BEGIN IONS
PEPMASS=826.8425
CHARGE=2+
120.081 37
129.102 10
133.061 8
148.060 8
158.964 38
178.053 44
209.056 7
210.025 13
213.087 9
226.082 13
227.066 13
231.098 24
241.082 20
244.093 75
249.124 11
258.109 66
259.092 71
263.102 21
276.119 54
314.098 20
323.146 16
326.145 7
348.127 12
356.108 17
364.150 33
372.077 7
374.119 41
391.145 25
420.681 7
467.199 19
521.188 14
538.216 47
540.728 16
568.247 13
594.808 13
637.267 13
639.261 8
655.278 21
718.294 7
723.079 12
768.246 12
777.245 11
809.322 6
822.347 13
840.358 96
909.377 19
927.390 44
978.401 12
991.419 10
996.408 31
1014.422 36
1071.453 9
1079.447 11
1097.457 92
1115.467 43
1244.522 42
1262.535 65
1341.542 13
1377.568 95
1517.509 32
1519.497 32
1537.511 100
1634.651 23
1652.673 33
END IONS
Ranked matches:
#1 GQHGSTSGQSSTFDQE [99%]
Precursor error: -0.3 ppm
Share of listed intensity explained: 68%
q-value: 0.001
Protein's organism: Homo sapiens
Precursor neutral mass: 1651.670 Da
Termini: one end was not made by the enzyme
Annotation: [(148.060, "y(1)"), (276.119, "y(2)"), (391.145, "y(3)"), (538.216, "y(4)"), (639.261, "y(5)"), (323.146, "b(3)"), (467.199, "b(5)"), (568.247, "b(6)"), (655.278, "b(7)"), (840.358, "b(9)"), (420.681, "b(9)++"), (927.390, "b(10)"), (1014.422, "b(11)"), (1115.467, "b(12)"), (1262.535, "b(13)"), (1377.568, "b(14)"), (258.109, "y(2)-H2O"), (259.092, "y(2)-NH3"), (374.119, "y(3)-NH3"), (521.188, "y(4)-NH3"), (637.267, "b(7)-H2O"), (822.347, "b(9)-H2O"), (909.377, "b(10)-H2O"), (996.408, "b(11)-H2O"), (1097.457, "b(12)-H2O"), (1244.522, "b(13)-H2O"), (1652.673, "parent"), (244.093, "internal DQ"), (249.124, "internal TF"), (263.102, "internal FD"), (364.150, "internal TFD"), (120.081, "imm. F")]

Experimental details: Species: Homo sapiens. The study maps phosphorylation sites on recombinant human Sgk3 kinase purified from two expression hosts, insect Sf9 cells and human HEK 293T cells, to check stimulation loop, turn motif and hydrophobic motif phosphorylation. Each purified protein was digested with GluC and analysed by LC-MS/MS. Sample details: strain: Sf9 insect cells (expression host); material: purified recombinant Sgk3 protein; extract: GluC digest. The proteins were cleaved with Glu-C. Tandem mass spectra were obtained on Q Exactive. Where isotope peaks gave a fragment's charge, it was converted to its singly charged m/z.